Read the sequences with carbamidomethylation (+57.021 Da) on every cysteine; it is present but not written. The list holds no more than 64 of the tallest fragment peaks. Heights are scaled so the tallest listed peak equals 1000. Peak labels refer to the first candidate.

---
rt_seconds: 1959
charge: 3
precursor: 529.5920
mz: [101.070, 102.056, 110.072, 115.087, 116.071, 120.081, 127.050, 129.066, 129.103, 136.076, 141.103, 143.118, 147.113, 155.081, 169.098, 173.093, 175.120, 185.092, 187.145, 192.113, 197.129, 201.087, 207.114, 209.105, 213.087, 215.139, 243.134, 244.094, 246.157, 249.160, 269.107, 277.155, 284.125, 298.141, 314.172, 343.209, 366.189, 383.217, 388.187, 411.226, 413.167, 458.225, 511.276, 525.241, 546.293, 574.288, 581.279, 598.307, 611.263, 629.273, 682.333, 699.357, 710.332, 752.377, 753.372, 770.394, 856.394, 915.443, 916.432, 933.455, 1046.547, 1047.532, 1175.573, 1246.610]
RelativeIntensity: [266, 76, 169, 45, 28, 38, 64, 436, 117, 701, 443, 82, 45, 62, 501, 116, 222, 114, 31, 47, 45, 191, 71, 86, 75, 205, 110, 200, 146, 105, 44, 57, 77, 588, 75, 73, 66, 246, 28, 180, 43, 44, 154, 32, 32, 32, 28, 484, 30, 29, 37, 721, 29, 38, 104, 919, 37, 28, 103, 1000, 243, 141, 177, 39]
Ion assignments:
- 175.12: y1 +R
- 246.16: y2 +A
- 383.22: y3 +H
- 192.11: y3(2+)
- 511.28: y4 +Q
- 598.31: y5 +S
- 699.36: y6 +T
- 770.39: y7 +A
- 933.46: y8 +Y
- 1046.55: y9 +L
- 129.07: b2 +AG
- 244.09: b3 +D
- 366.19: y3-NH3
- 581.28: y5-NH3
- 682.33: y6-NH3
- 752.38: y7-H2O
- 753.37: y7-NH3
- 915.44: y8-H2O
- 916.43: y8-NH3
- 458.23: y8-H2O(2+)
- 101.07: a2
- 141.10: int PA-CO
- 155.08: int AT-H2O
- 169.10: int PA
- 173.09: int AT
- 185.09: int DP-CO
- 201.09: int AE
- 209.11: int HA
- 213.09: int DP
- 215.14: int EL-CO
- 243.13: int EL
- 249.16: int LY-CO
- 277.16: int LY
- 284.13: int DPA
- 298.14: int PAE
- 314.17: int AEL
- 388.19: int ATSQ
- 411.23: int PAEL
- 413.17: int DPAE
- 574.29: int PAELY
- 102.06: imm E
- 110.07: imm H
- 136.08: imm Y
First choice: AGDPAELYATSQHAR - 0.99
Monoisotopic mass: 1585.7485 Da; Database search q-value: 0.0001; Protein: UDP-glucose 4-epimerase (HMPREF9195_00895, A0AA87TFC4); Location: 282-296; Measured neutral mass: 1585.754 Da

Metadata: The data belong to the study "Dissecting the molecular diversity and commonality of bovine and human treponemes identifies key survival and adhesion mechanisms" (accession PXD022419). Enzyme: trypsin. The spectra were recorded on Q Exactive.